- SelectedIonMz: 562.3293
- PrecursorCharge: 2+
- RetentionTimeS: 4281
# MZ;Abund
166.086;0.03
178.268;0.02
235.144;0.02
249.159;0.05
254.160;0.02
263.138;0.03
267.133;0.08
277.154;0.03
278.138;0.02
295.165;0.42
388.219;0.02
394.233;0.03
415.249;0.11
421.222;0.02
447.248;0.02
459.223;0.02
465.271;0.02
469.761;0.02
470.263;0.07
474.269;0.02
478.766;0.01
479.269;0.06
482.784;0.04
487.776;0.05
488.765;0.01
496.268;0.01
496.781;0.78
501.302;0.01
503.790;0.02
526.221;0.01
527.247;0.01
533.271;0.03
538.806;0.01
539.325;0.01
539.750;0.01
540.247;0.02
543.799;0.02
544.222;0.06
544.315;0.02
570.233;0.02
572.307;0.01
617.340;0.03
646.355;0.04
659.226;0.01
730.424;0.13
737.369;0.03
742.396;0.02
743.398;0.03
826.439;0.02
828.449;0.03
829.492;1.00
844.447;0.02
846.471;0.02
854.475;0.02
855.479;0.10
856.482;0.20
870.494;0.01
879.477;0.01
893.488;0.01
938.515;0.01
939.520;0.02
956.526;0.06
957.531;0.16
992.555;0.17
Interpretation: RPYSLLVYI, probability 0.99
Theoretical neutral mass: 1122.6437 Da
Error: +0.3 ppm
Explained intensity: 63%
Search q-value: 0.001
From protein: 1,4-alpha-glucan-branching enzyme (GBE1, Q04446)
Position in protein: 679-687
Protein's organism: Homo sapiens
Measured neutral mass: 1122.644 Da
Order not shown by the fragments: R1-P2, Y3-L5
Assignments: 235.144 -> int VY-CO; 254.160 -> b2; 263.138 -> int VY; 277.154 -> y2-H2O; 295.165 -> y2; 394.233 -> y3; 415.249 -> b7++; 487.776 -> b8-H2O++; 496.781 -> b8++; 617.340 -> b5; 730.424 -> b6; 829.492 -> b7; 870.494 -> y7; 992.555 -> b8

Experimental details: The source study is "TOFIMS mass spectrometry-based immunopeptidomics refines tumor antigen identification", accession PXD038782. Organism(s): Homo sapiens. Sample conditions: extract: HLA ligand immunoaffinity purification; method: Orbitrap Fusion Lumos DDA. Proteolytic digestion was not part of the sample preparation. Fragmentation was done with CID.